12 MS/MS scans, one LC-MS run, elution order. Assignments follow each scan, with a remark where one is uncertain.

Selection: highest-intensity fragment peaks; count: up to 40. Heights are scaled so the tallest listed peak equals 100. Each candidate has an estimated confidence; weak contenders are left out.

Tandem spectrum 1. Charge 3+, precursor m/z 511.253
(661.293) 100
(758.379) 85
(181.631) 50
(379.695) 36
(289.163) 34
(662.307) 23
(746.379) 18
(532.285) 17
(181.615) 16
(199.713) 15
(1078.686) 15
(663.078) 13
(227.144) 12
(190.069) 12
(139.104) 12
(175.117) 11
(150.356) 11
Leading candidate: RESSSNIPEKDNR - 90%
PTMs: none | Elemental formula: C60H102N22O25
Matched peaks:
661.293 b6
758.379 y6
379.695 y6 2+
289.163 y2
532.285 y4
175.117 y1

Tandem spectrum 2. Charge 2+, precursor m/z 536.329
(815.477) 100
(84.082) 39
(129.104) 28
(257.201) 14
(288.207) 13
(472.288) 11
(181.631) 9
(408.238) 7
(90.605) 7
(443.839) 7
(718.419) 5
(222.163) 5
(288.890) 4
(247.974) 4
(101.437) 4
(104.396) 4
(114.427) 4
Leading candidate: KKPSTLEIR - 85%
PTMs: none | Elemental formula: C47H86N14O14
Matched peaks:
815.477 y7
84.082 Imm-K-NH3
257.201 b2
288.207 y2
472.288 y8 2+
408.238 y7 2+
718.419 y6

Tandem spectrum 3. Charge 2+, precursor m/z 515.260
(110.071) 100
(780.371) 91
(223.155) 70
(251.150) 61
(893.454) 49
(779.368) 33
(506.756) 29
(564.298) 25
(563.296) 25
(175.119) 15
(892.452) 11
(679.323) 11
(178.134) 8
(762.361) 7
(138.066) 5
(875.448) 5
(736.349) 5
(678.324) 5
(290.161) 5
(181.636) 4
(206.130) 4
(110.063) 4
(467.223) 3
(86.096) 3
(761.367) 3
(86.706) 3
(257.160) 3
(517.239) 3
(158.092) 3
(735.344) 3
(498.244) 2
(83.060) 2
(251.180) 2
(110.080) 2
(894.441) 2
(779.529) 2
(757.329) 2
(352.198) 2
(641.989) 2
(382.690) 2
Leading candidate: no reliable match

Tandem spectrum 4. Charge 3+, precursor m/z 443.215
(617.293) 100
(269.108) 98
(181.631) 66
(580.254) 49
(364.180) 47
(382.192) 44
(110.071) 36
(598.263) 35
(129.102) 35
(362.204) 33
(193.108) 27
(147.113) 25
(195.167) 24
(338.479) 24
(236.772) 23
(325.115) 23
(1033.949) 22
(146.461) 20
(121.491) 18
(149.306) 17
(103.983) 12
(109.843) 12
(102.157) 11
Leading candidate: not identified

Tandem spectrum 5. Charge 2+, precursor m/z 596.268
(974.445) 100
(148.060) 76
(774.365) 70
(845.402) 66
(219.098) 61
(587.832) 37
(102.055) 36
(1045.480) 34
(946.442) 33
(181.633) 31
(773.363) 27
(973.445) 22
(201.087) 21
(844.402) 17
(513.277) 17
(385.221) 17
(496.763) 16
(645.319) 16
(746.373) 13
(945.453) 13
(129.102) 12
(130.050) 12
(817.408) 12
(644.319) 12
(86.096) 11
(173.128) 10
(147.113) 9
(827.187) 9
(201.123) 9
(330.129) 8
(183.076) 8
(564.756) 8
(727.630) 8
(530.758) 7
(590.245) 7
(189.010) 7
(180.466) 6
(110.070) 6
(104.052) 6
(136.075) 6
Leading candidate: unassigned

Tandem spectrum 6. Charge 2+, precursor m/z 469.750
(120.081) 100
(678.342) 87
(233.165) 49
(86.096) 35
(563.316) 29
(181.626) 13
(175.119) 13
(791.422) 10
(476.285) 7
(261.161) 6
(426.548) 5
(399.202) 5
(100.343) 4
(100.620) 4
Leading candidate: FLDSTSLR - 95%
PTMs: none | Elemental formula: C41H67N11O14
Matched peaks:
120.081 Imm-F
678.342 y6
233.165 a2
86.096 Imm-L/I
563.316 y5
175.119 y1
791.422 y7
476.285 y4
261.161 b2

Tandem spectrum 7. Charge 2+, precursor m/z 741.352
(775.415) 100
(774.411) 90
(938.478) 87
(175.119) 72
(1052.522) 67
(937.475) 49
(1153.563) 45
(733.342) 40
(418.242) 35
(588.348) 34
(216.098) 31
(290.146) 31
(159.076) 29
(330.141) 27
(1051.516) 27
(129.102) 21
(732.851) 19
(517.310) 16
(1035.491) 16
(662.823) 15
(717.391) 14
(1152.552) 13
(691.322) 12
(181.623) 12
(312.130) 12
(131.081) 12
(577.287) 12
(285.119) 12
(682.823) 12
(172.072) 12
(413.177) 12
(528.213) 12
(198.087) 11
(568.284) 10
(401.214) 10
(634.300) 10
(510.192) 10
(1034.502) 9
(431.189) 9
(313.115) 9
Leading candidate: no peptide assigned

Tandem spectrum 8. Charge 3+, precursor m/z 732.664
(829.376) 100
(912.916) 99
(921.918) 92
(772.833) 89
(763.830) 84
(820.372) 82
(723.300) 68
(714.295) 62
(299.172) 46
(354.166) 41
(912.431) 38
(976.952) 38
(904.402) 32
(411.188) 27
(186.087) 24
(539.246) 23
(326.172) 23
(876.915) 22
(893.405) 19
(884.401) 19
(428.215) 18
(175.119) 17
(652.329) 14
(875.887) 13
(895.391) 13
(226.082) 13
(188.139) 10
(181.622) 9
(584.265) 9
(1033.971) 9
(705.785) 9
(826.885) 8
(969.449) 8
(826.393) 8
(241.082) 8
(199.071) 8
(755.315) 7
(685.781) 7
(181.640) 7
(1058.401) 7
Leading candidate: unassigned

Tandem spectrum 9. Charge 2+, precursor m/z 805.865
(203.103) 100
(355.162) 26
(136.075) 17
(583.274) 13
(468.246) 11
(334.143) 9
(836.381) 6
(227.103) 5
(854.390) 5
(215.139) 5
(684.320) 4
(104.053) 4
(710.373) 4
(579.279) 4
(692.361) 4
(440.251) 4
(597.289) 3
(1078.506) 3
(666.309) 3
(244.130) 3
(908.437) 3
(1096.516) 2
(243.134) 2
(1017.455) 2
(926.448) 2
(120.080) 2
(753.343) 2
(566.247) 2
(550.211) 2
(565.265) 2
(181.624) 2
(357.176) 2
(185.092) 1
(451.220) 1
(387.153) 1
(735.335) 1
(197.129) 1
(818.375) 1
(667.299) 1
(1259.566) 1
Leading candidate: ELPEQIDTSTYMPS - 90%
PTMs: none | Elemental formula: C69H107N15O27S
Matched peaks:
203.103 y2
355.162 int. PEQ
136.075 Imm-Y
583.274 int. PEQID
468.246 int. LPEQ
334.143 y3
227.103 int. PE
215.139 a2
684.320 int. PEQIDT
104.053 Imm-M
710.373 b6
579.279 b5-H2O
692.361 b6-H2O
597.289 b5
908.437 b8-H2O
1096.516 b10-H2O
243.134 b2
926.448 b8
357.176 int. QID
185.092 y2-H2O
451.220 b4-H2O

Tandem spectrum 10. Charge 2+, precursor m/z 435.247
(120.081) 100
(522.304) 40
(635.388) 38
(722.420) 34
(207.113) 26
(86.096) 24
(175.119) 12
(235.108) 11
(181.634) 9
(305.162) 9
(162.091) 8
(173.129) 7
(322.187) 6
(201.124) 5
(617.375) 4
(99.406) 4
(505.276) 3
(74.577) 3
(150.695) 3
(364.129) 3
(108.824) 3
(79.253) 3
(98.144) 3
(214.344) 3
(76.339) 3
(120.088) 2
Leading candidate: FSLSLFR - 90%
PTMs: none | Elemental formula: C42H64N10O10
Matched peaks:
120.081 Imm-F
522.304 y4
635.388 y5
722.420 y6
207.113 a2
86.096 Imm-L/I
175.119 y1
235.108 b2
305.162 y2-NH3
173.129 int. SL-CO
322.187 y2
201.124 int. SL
617.375 y5-H2O
505.276 y4-NH3

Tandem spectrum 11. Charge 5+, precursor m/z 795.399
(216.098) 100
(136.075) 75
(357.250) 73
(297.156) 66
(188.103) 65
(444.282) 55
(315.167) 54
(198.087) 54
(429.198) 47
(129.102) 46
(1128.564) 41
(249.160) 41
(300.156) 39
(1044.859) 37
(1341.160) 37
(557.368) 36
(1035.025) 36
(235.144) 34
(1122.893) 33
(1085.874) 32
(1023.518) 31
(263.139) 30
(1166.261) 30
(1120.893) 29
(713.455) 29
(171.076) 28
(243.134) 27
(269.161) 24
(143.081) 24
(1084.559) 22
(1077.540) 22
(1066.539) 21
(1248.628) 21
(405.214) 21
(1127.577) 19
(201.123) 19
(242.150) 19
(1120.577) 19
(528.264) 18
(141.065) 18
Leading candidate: none found

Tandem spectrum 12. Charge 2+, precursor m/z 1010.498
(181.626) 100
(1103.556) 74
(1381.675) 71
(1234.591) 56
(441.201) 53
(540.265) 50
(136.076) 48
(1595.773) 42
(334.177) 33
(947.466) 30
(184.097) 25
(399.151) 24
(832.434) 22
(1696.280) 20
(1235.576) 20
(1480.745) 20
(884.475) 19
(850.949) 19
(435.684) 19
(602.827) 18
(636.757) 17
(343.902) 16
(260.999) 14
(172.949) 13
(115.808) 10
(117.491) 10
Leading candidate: unknown

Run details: Sample organism: Arabidopsis thaliana. enzyme=trypsin. Instrument: Orbitrap Fusion (fragmentation by HCD).